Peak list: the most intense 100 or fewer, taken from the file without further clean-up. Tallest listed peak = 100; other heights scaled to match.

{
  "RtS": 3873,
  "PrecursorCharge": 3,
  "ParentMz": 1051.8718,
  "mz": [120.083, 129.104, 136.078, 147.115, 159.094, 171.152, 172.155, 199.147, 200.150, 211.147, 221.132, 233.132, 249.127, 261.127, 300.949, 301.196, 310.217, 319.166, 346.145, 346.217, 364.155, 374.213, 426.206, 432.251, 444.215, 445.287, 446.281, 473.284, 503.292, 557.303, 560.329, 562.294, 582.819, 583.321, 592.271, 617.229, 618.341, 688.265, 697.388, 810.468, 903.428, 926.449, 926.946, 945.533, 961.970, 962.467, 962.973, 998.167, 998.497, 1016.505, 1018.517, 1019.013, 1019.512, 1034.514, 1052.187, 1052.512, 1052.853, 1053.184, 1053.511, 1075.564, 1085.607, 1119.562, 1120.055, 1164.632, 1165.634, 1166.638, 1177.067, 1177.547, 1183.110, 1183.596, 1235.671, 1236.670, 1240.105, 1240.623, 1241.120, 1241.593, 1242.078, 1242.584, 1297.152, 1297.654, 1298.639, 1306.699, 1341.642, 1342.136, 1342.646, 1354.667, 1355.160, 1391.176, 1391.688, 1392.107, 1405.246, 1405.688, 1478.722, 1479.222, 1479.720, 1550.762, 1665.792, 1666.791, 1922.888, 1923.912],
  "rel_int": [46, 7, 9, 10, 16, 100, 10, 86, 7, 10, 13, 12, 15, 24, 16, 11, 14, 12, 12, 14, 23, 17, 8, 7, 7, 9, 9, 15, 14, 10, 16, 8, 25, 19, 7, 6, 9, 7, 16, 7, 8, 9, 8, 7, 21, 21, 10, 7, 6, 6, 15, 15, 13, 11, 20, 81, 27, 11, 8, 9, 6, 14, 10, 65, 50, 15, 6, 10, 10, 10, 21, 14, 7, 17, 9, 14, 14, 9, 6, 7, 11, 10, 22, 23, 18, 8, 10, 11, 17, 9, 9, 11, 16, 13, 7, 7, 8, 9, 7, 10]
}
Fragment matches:
147.115 → y1 +K
446.281 → y3 +WI
560.329 → y4 +N
697.388 → y5 +H
810.468 → y6 +L
1164.632 → y9 +PEQ
582.819 → y9++
1235.671 → y10 +A
618.341 → y10++
1306.699 → y11 +A
1550.762 → y13 +DE
1665.792 → y14 +D
926.449 → y15++ +W
961.970 → y16++ +A
1018.517 → y17++ +I
1240.105 → y21++
199.147 → b2 +VV
346.217 → b3 +F
562.294 → b5 +TD
1354.667 → b24++
129.104 → y1-H2O
171.152 → a2
221.132 → FT-CO internal
249.127 → FT internal
346.145 → FTD-H2O internal
364.155 → FTD internal
426.206 → APEQ internal
444.215 → LDNT internal
120.083 → imm. F
159.094 → imm. W
172.155 → a2 isotope
200.150 → b2 isotope
583.321 → y9++ isotope
926.946 → y15++ isotope
962.467 → y16++ isotope
962.973 → y16++ 2nd isotope
1019.013 → y17++ isotope
1019.512 → y17++ 2nd isotope
1165.634 → y9 isotope
1166.638 → y9 2nd isotope
1236.670 → y10 isotope
1355.160 → b24++ isotope
1666.791 → y14 isotope
Leading candidate: VVFTDLDNTLIAWDDEAAPEQLHNWIK, 0.99
Modified residues: none
Precursor mass error: +15.2 ppm
Intensity explained: 53%
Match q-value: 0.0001
Stretches of unproven order: T4-D5, D7-L10, D15-E16, P19-Q21, W25-I26

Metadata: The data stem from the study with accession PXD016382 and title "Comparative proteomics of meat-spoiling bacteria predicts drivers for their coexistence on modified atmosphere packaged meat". Sample details: material: bacterial cells; medium: meat simulation medium; time: exponential growth phase. Digestion of the proteins employed trypsin. Spectra were acquired by HCD fragmentation; the instrument was Q Exactive HF-X.